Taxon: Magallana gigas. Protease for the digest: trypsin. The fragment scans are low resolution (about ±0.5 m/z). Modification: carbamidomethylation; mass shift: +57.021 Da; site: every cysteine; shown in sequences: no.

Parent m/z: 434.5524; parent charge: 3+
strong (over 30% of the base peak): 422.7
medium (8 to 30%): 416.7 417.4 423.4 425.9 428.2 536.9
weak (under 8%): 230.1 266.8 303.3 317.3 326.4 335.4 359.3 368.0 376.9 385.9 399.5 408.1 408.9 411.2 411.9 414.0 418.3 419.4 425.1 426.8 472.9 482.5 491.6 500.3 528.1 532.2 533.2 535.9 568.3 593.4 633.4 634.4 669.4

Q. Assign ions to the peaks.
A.
303.3 y2 +QR
532.2 y4 +ND
633.4 y5 +T
317.3 y5^2+
368.0 y6^2+ +T
472.9 y8^2+ +PI
536.9 y9^2+ +K
568.3 b5
669.4 b6 +T
335.4 b6^2+
385.9 b7^2+ +T
500.3 b9^2+ +ND
533.2 y4 iso1
634.4 y5 iso1

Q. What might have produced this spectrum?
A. DNKPITTNDQR (99%)

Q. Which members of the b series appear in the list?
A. b5, b6, b7 and b9.